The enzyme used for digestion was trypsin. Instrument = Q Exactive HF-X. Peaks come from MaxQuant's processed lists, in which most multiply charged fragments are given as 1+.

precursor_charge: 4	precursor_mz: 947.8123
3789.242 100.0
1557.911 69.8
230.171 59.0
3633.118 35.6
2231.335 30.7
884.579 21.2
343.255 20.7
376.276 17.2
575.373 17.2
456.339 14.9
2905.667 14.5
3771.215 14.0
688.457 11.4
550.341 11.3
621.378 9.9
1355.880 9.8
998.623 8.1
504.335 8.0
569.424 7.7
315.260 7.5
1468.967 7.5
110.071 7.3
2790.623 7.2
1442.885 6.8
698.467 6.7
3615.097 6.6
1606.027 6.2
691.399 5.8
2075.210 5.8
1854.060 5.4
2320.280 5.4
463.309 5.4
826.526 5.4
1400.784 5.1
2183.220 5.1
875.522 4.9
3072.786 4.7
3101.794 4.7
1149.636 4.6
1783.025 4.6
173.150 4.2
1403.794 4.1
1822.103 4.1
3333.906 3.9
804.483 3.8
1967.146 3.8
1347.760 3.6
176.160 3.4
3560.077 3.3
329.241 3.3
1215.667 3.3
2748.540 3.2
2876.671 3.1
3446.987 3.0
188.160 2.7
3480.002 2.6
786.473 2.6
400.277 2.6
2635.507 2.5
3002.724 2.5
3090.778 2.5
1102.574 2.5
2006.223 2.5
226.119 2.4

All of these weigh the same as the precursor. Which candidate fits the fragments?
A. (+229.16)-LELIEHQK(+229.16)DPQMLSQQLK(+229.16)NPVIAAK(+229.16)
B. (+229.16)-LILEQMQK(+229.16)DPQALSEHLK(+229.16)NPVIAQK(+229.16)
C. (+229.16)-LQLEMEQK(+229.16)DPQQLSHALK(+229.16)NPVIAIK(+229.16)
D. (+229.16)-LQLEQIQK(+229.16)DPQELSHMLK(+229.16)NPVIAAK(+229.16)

Answer: B

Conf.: near certain, 99%
Interpreted peaks: 1557.911 is b9; 230.171 is whole tag; 2231.335 is y16; 884.579 is y6; 343.255 is b1; 376.276 is y1; 575.373 is y3; 456.339 is b2; 688.457 is y4; 1355.880 is y8; 998.623 is y7; 504.335 is y2; 569.424 is b3; 315.260 is a1; 1468.967 is y9; 110.071 is Imm-H; 2790.623 is b18; 1442.885 is b8; 698.467 is b4; 1606.027 is y10; 1854.060 is b12; 2320.280 is b16; 826.526 is b5; 2183.220 is b15; 3072.786 is y21-H2O; 1783.025 is b11; 1822.103 is y12; 1967.146 is b13; 3090.778 is y21; 2006.223 is y14; 226.119 is PQ internal